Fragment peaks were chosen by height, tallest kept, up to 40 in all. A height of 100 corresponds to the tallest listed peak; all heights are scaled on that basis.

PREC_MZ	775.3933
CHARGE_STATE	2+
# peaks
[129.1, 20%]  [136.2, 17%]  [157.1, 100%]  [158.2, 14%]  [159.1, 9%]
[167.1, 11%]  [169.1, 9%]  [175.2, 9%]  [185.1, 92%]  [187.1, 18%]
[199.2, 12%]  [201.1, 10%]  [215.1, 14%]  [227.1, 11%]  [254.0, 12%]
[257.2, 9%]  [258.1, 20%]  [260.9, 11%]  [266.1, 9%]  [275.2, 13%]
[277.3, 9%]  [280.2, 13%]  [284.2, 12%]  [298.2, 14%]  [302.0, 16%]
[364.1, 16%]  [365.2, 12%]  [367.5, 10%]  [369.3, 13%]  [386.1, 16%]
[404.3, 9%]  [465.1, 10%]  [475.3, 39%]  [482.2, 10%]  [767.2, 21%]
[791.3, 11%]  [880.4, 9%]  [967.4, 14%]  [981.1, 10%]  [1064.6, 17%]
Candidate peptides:
1. AIVDSPSIYEAEQK [0.99]
Modified residues: none
Precursor error: +3.2 ppm
Bond coverage: 8 of 13
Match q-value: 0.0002
Precursor neutral mass: 1548.772 Da
Order taken from the database: A1-I2, D4-S5, I8-E10, Q13-K14
Peak annotations:
275.2 y2
404.3 y3
475.3 y4
880.4 y7
967.4 y8
1064.6 y9
185.1 b2
284.2 b3
129.1 y1-H2O
257.2 y2-H2O
258.1 y2-NH3
386.1 y3-H2O
167.1 b2-H2O
266.1 b3-H2O
157.1 a2
136.2 immonium Y

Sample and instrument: Sample from Rattus norvegicus. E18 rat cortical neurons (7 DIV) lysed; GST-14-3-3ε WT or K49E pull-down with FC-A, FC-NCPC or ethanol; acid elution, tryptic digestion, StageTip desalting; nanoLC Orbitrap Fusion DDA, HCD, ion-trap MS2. The sample: material: cortical neuron lysate; time: 7 days in vitro; extract: GST-14-3-3 epsilon pull-down. The digesting enzyme was trypsin. Spectra were acquired on Orbitrap Fusion. Fragment tolerance: 0.5 m/z.